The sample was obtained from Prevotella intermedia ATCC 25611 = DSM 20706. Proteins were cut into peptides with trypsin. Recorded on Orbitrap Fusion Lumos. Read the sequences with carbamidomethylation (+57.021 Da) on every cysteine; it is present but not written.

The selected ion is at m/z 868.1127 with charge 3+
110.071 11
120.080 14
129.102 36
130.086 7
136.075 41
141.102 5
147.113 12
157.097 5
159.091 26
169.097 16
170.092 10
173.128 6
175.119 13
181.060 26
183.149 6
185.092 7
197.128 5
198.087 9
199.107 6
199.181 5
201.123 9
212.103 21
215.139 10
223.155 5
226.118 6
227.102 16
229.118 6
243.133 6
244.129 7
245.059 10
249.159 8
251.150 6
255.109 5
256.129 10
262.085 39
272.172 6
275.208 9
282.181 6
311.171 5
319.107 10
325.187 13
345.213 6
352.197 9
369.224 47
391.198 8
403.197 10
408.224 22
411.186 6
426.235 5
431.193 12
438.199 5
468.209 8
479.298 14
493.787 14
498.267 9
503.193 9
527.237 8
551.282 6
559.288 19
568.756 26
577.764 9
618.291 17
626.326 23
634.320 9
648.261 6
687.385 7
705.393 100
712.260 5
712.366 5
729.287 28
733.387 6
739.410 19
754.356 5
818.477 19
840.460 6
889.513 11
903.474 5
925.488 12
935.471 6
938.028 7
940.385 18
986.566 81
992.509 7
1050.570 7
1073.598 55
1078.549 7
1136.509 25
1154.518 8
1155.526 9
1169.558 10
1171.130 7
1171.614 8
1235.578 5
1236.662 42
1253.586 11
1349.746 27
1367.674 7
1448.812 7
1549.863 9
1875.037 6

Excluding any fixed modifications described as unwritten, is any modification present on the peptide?
Yes, as follows: oxidation on M2.

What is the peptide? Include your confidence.
NM(ox)GPSPEPNLTVLYSPALPEGFKK (prob. 0.99)

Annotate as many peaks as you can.
y6: 705.393
y9: 986.566
y10: 1073.598
y11: 1236.662
imm Y: 136.075
b2: 262.085
y1-18: 129.102
b7: 729.287
y12: 1349.746
b11-18: 1136.509
PN internal: 212.103
PEGFK internal: 559.288
y7: 818.477
b9: 940.385
PA internal: 169.097
PE internal: 227.102
y4: 479.298
imm F: 120.080
y9^2: 493.787
PNL internal: 325.187
y1: 147.113
PEGF internal: 431.193
y8: 889.513
b12: 1253.586
b2-17: 245.059
SPA internal: 256.129
b3: 319.107
LT internal: 215.139
b2-64: 198.087
b11+i: 1155.526
TV internal: 201.123
b5: 503.193
y14: 1549.863
y2: 275.208
b11: 1154.518
y13: 1448.812
PS internal: 185.092
y6-18: 687.385
y19^2: 1050.570
y1-17: 130.086
y22^2: 1171.130
PSPE internal: 411.186
TV-28 internal: 173.128
PE-28 internal: 199.107
PEPNL internal: 551.282
PAL internal: 282.181
PS-28 internal: 157.097
PNLT internal: 426.235
PA-28 internal: 141.102
b3-64: 255.109
PEPN internal: 438.199
b7-17: 712.260
LT-18 internal: 197.128
b12-18: 1235.578

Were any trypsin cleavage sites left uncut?
1 left uncut: after K23.

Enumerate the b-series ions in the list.
b2, b3, b5, b7, b9, b11 and b12.